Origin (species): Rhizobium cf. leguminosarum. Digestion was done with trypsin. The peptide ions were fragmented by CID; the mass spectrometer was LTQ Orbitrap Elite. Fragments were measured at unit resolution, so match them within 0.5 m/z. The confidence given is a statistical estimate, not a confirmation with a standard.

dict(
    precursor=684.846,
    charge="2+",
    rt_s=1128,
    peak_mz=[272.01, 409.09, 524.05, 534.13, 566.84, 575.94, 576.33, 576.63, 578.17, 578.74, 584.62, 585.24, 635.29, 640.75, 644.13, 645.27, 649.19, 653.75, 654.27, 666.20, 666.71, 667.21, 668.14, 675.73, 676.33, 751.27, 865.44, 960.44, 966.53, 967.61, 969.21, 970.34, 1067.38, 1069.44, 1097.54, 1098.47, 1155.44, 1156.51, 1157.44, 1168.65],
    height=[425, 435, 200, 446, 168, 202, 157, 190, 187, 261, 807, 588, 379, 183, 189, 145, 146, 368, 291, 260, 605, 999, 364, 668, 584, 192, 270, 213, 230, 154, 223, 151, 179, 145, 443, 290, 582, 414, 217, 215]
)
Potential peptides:
  VTTTTNNLDHPR, probability 99%
Modifications: none
Calculated monoisotopic mass: 1367.6793 Da
Intensity explained: 40%
Backbone bonds with an ion: 8 of 11
Annotation: y2 at 272.01 | y3 at 409.09 | y9(2+) at 534.13 | y10-18(2+) at 575.94 | y10(2+) at 585.24 | y11(2+) at 635.29 | p-18(2+) at 675.73 | y6 at 751.27 | y7 at 865.44 | b9 at 960.44 | y8 at 966.53 | y8+i at 967.61 | y9 at 1067.38 | b10 at 1097.54 | b10+i at 1098.47 | y10 at 1168.65